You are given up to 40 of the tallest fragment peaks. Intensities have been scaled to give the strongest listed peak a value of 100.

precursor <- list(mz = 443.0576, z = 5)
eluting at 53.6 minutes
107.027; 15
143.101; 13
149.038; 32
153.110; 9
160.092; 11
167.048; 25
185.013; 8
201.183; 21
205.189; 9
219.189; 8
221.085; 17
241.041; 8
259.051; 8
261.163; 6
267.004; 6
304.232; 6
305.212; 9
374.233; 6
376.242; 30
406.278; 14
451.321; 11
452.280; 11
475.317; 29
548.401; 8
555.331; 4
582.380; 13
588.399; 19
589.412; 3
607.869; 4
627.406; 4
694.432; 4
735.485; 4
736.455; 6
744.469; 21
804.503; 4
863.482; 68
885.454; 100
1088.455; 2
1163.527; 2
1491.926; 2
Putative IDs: {"[+304.2054]-AVLFC[+45.9877]LSEDK[+304.2054]K[+304.2054]": "99%"}
Explained intensity: 18%
Cleavages seen: 6 of 10
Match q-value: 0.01
From protein: Cofilin-1 (CFL1, P23528)
Species: Homo sapiens
Matched peaks:
tag ion 305.212
b1 376.242
y1 451.321
b2 475.317
b3 588.399
y5(2+) 607.869
b4 735.485

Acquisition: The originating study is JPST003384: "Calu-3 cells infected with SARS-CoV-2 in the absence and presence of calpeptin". Derived from Homo sapiens. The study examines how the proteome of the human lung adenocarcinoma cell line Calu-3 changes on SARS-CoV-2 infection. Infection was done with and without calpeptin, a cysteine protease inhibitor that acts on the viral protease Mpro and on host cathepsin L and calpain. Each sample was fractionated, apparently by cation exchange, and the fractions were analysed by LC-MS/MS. Recorded for this sample: strain: Calu-3; material: cells. Proteins were cut into peptides with trypsin. Acquired on TripleTOF 5600.